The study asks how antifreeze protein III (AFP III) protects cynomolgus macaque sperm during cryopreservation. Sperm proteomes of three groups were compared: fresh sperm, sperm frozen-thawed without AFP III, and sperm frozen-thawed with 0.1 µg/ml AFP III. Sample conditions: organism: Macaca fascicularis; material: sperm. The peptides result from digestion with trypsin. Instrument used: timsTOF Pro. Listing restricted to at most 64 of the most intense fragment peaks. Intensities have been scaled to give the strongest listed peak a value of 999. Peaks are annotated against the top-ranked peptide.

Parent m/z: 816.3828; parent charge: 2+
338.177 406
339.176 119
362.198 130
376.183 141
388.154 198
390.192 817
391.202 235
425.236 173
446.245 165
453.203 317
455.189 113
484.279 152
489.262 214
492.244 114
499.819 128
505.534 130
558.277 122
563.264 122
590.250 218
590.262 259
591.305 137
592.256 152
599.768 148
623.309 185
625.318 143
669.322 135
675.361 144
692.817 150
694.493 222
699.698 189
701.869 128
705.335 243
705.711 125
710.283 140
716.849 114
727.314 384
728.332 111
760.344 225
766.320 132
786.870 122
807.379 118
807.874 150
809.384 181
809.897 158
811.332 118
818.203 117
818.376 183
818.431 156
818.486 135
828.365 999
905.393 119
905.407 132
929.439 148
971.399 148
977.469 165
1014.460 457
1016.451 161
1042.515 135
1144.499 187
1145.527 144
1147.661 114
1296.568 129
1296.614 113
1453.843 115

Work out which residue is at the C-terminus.
The residue is arginine (R).

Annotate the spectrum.
338.177: y2, 453.203: y3, 590.262: y4, 727.314: y5, 828.365: y6, 1014.460: y8, 390.192: b3, 489.262: b4, 705.335: b6, 1042.515: b9, 710.283: y5-17, 811.332: y6-17, 362.198: a3, 807.379: prec-18^2, 807.874: prec-17^2, 376.183: int FEV

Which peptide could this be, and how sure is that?
LFEVESVTHHDYR
Reliability: 99%

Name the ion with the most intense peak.
The ion y6 gives the peak at m/z 828.365; it corresponds to the last 6 residues (THHDYR), charge 1+.

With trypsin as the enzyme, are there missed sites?
Zero missed sites.

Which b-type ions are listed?
b3, b4, b6 and b9.